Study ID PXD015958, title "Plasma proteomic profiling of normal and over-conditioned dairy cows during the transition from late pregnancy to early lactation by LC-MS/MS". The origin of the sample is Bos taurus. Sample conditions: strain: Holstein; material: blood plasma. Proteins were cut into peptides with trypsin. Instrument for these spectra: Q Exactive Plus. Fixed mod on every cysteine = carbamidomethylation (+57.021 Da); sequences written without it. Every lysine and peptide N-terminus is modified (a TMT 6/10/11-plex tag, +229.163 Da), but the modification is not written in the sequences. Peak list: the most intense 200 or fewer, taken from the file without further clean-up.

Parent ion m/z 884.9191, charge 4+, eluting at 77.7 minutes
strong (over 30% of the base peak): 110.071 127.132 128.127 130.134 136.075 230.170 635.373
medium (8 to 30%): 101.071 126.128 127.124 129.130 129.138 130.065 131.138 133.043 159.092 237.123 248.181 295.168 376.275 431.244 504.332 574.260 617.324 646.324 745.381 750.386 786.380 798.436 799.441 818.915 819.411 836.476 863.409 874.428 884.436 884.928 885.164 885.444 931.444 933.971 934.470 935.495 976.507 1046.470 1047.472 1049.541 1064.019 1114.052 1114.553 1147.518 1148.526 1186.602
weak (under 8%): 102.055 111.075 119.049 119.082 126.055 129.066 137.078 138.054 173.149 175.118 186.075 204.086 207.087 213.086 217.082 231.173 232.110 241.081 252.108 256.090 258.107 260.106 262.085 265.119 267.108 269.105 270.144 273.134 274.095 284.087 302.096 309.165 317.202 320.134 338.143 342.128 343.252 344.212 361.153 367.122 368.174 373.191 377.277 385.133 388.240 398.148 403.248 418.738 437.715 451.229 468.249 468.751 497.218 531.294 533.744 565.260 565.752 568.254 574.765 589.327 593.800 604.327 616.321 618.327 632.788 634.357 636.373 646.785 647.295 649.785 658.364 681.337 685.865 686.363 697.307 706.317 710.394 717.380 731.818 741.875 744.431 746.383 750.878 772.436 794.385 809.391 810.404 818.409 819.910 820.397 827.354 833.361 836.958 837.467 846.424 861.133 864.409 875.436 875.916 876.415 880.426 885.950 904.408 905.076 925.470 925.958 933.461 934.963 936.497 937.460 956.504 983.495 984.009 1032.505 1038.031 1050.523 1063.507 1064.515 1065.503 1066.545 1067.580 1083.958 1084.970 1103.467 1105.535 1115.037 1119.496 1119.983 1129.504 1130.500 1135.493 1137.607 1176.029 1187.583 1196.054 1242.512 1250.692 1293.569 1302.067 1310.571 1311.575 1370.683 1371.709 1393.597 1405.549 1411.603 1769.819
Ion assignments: 101.071 Imm-Q, 102.055 Imm-E, 110.071 Imm-H, 111.075 Imm-H isotope, 126.128 reporter, 127.124 reporter, 127.132 reporter, 128.127 reporter, 129.130 reporter, 129.138 reporter, 130.134 reporter, 131.138 reporter, 133.043 Imm-C(cam), 136.075 Imm-Y, 137.078 Imm-Y isotope, 159.092 Imm-W, 217.082 internal DT, 230.170 tag ion, 231.173 tag ion isotope, 232.110 internal CV-CO, 237.123 internal TY-CO, 252.108 internal HN, 258.107 internal QE, 260.106 internal CV, 262.085 internal TC, 265.119 internal TY, 269.105 internal MH, 284.087 internal EGD-H2O, 302.096 internal EGD, 344.212 b1, 361.153 internal TCV, 368.174 internal VMH, 376.275 y1, 377.277 y1 isotope, 403.248 a2, 431.244 b2, 504.332 y2, 589.327 a3, 617.324 b3, 618.327 b3 isotope, 741.875 y10-NH3++, 745.381 b4, 746.383 b4 isotope, 750.386 y10++, 818.915 y11++, 819.411 y11++ isotope, 819.910 y11++ 2nd isotope, 846.424 a5, 874.428 b5, 875.436 b5 isotope, 880.426 precursor-H2O++++, 925.470 y13-NH3++, 931.444 b6, 933.971 y13++, 934.470 y13++ isotope, 934.963 y13++ 2nd isotope, 1046.470 b7, 1047.472 b7 isotope, 1105.535 y16-NH3++, 1114.052 y16++, 1114.553 y16++ isotope, 1129.504 b8-H2O, 1130.500 b8-H2O isotope, 1147.518 b8, 1148.526 b8 isotope, 1293.569 b9-NH3, 1310.571 b9, 1311.575 b9 isotope
Likeliest peptide: NSWQEGDTYTCVVMHE(me)ALHNH(ox)YTQK
Conf.: 0.30
Alternative assignments: NSWQEGDTYTCVVMHE(me)ALH(ox)NHYTQK (0.30); NSWQEGDTYTCVVMH(ox)E(me)ALHNHYTQK (0.15); NSWQEGDTYTCVVM(ox)HE(me)ALHNHYTQK (0.05)
Measured neutral mass: 3535.647 Da